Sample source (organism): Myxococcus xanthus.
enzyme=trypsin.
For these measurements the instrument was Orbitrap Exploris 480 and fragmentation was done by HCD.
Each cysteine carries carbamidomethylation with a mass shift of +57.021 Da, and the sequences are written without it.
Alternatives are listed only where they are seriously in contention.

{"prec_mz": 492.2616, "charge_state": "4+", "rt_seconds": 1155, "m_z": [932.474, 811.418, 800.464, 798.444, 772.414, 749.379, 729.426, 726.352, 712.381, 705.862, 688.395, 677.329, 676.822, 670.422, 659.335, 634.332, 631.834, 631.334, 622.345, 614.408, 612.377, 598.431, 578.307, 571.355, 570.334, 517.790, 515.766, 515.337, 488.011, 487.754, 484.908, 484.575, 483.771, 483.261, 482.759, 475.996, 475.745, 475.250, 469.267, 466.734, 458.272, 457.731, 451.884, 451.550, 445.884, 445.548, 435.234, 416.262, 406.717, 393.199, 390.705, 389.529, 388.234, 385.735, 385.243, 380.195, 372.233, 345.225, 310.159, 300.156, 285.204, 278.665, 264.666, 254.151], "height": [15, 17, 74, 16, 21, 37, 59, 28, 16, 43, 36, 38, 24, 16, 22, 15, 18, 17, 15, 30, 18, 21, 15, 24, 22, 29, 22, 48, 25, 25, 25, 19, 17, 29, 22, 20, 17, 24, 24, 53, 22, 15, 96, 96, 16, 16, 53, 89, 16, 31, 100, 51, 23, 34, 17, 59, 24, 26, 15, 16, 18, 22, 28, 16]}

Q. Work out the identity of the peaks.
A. y(3) +VAR = 345.225; y(4) +A = 416.262; y(5) +V = 515.337; y(6) +V = 614.408; y(7) +D = 729.426; y(8) +A = 800.464; y(9)²⁺ +H = 469.267; y(10)²⁺ +P = 517.790; y(14)²⁺ = 705.862; y(15)²⁺ +S = 749.379; b(2) +RK = 285.204; b(3) +S = 372.233; b(5)²⁺ +PS = 278.665; b(8)²⁺ +GGD = 393.199; b(9) +F = 932.474; b(9)²⁺ = 466.734; b(11)³⁺ +PH = 389.529; b(13)²⁺ +AD = 676.822; b(13)³⁺ = 451.550; b(14)²⁺ +V = 726.352; b(14)³⁺ = 484.575; b(16)²⁺ +VA = 811.418; b(9)-H2O²⁺ = 457.731; precursor-H2O⁴⁺ = 487.754; precursor-NH3⁴⁺ = 488.011; b(13)³⁺ 13C = 451.884; b(14)³⁺ 13C = 484.908; b(13)²⁺ 13C = 677.329

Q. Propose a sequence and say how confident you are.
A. RKSPSGGDFPHADVVAVAR (0.99)